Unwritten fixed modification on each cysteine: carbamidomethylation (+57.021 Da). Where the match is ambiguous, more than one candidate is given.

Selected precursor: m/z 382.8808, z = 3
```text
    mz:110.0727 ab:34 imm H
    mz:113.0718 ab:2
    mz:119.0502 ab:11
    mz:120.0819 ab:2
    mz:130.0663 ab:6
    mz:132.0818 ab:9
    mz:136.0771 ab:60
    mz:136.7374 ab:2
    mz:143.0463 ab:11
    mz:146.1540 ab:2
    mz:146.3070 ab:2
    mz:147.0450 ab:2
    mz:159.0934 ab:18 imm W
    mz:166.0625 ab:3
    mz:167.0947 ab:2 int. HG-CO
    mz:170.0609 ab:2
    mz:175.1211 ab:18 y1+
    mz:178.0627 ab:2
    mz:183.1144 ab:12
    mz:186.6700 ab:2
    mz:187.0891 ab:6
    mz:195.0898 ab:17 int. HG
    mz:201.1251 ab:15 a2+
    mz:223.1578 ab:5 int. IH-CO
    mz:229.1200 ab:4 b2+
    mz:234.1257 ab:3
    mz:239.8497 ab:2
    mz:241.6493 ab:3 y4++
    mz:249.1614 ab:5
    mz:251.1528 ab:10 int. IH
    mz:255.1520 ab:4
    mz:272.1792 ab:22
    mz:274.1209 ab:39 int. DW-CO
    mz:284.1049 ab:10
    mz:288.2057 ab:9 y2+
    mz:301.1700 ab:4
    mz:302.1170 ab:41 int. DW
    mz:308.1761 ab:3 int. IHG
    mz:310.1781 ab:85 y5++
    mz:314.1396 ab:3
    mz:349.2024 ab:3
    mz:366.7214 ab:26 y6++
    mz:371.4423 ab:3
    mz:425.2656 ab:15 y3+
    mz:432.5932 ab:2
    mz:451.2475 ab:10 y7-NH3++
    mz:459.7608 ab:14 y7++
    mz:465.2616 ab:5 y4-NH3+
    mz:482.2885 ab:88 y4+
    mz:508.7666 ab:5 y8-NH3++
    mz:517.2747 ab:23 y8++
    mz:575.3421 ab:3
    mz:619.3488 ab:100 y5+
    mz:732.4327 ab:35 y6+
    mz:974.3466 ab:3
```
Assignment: LDWIHGHIR
Estimated confidence: near certain
Modified residues: none | Elemental formula: C53H79N17O12 | Calculated monoisotopic mass: 1145.6094 Da | Precursor mass error: +9.7 ppm | Share of listed intensity explained: 75% | Backbone bonds with an ion: 8 of 8 | Protein's organism: Homo sapiens | Precursor neutral mass: 1145.621 Da

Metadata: Species of origin: Homo sapiens. These are HCD spectra.